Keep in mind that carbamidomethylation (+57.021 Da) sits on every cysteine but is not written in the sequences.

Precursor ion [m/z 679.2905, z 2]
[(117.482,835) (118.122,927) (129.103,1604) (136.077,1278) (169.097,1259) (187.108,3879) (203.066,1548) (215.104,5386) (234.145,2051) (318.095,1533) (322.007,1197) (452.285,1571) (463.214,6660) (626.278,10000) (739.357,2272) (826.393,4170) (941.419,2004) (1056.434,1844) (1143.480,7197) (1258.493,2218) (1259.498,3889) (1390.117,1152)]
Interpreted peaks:
y_2 +SK 234.145
y_5 +GGD 463.214
y_6 +Y 626.278
y_7 +L 739.357
y_8 +S 826.393
y_9 +D 941.419
y_10 +N[Deamidated] 1056.434
y_11 +S 1143.480
y_12 +D 1258.493
b_2 +VD 215.104
y_1-H2O 129.103
a_2 187.108
int. DS 203.066
int. DSN[Deamidated] 318.095
Y immonium 136.077
Best match: VDSN[Deamidated]DSLYGGDSK, 0.99
Modified residues: deamidation on N4; Matched intensity: 83%; Bonds covered: 9 of 12; From protein: VPS35 endosomal protein-sorting factor-like (VPS35L, Q7Z3J2); Location: 843-855; Protein's organism: Homo sapiens; Stretches of unproven order: G9-D11, S12-K13

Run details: Derived from Homo sapiens. The sample: material: cell line. Proteolytic enzyme: trypsin. MS/MS fragmentation: HCD.